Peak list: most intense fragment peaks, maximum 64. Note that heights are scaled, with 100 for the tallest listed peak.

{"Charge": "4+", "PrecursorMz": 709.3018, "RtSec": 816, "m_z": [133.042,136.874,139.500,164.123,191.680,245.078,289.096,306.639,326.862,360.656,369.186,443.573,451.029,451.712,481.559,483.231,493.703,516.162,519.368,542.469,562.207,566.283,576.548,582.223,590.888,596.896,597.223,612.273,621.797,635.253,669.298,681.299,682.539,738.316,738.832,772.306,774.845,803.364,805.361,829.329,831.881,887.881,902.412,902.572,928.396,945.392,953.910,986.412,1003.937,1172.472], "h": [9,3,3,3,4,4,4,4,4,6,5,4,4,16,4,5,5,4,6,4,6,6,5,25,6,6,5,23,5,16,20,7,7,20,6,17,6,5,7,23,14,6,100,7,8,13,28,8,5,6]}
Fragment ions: 635.253 (y5+); 805.361 (y7+); 902.412 (y8+); 451.712 (y8++); 566.283 (y10++); 774.845 (y13++); 831.881 (y14++); 953.910 (y16++); 483.231 (b4+); 612.273 (b5+); 306.639 (b5++); 669.298 (b6+); 829.329 (b7+); 928.396 (b8+); 1172.472 (b10+); 621.797 (y11-NH3++); 887.881 (y15-NH3++); 945.392 (y16-NH3++); 245.078 (DE internal); 289.096 (C[Carbamidomethyl]Q internal); 133.042 (imm C(cam))
Likeliest peptide: [Carbamidomethyl]-RPDGEGC[Carbamidomethyl]VDENEC[Carbamidomethyl]QTKPGIC[Carbamidomethyl]ENGR
Conf.: doubtful
Not ruled out: none close
Precursor neutral mass: 2833.178 Da

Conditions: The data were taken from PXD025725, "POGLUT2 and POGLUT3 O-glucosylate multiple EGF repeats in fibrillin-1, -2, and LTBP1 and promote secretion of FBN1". Sample organism: Homo sapiens. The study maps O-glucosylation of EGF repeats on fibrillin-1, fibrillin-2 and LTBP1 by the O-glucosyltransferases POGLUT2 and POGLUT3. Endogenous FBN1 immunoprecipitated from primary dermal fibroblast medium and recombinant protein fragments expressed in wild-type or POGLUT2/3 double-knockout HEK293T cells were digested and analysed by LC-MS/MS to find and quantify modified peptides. Recorded for this sample: strain: HEK293T; material: recombinant protein purified from conditioned medium; genotype: POGLUT2 and POGLUT3 double knockout; protein: FBN1 C-terminal fragment. The digesting enzyme was trypsin. Instrument = Q Exactive; fragmentation = HCD.